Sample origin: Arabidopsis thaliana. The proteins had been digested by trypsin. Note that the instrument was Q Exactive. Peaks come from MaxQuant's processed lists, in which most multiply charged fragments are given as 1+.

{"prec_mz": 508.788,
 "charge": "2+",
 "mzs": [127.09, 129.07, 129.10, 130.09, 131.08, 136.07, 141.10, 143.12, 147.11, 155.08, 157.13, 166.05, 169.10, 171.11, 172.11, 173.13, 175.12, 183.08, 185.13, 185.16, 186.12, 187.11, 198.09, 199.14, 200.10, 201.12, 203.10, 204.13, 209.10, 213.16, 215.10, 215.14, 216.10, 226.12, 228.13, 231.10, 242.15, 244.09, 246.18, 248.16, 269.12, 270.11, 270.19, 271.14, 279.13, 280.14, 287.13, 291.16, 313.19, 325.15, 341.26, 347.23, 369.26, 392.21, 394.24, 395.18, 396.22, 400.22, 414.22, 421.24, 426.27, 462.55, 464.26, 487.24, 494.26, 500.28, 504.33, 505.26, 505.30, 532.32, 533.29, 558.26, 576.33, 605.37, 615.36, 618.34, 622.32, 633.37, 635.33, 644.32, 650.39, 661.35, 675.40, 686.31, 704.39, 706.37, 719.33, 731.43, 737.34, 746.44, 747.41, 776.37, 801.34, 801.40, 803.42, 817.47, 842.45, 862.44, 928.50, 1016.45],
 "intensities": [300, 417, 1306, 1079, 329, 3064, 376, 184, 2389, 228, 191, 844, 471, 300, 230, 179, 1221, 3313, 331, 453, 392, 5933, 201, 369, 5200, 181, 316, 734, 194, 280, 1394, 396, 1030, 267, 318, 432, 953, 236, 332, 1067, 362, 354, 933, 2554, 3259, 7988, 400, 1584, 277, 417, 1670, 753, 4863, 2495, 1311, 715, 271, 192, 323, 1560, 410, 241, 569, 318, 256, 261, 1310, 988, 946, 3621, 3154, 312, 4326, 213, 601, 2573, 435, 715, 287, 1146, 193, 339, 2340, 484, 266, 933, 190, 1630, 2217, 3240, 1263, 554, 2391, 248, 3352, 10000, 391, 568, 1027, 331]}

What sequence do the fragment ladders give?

The 2+ precursor at m/z 508.788 corresponds to a neutral mass of 1015.561 Da.

y ladder (C-terminus first), start = water + proton (19.018):
y1 147.11: +128.09 = K
y2 204.13: +57.02 = G
y3 291.16: +87.03 = S
y4 392.21: +101.05 = T
y5 505.30: +113.09 = L/I
y6 576.33: +71.03 = A
y7 675.40: +99.07 = V
y8 746.44: +71.04 = A
y9 817.47: +71.03 = A
From: last y ion; to: whole peptide (MH+); difference: 199.10 = perhaps A + Q (order unknown)

Start at 1.007 (a proton) and follow the b series from the N-terminus:
b2 200.10: +199.09 = perhaps A + Q (order unknown)
b3 271.14: +71.04 = A

Sequence with mass gaps: [199.09]AAVALTSGK. L = Leu or Ile.

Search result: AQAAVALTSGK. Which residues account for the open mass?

The gap of 199.09 is AQ, calculated 199.096.
The peptide's calculated mass is 1015.566 Da.

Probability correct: 99%
Fragment matches:
y1: 147.11
y2: 204.13
y3: 291.16
y4: 392.21
y5: 505.30
y6: 576.33
y7: 675.40
y8: 746.44
y9: 817.47
b2: 200.10
b3: 271.14
y1-H2O: 129.10
y1-NH3: 130.09
y2-H2O: 186.12
y2-NH3: 187.11
y10-NH3: 928.50
y10-H2O++: 464.26
b2-NH3: 183.08
b4-NH3: 325.15
a2: 172.11
p-NH3++: 500.28
internal-AAV: 242.15
internal-AAVA: 313.19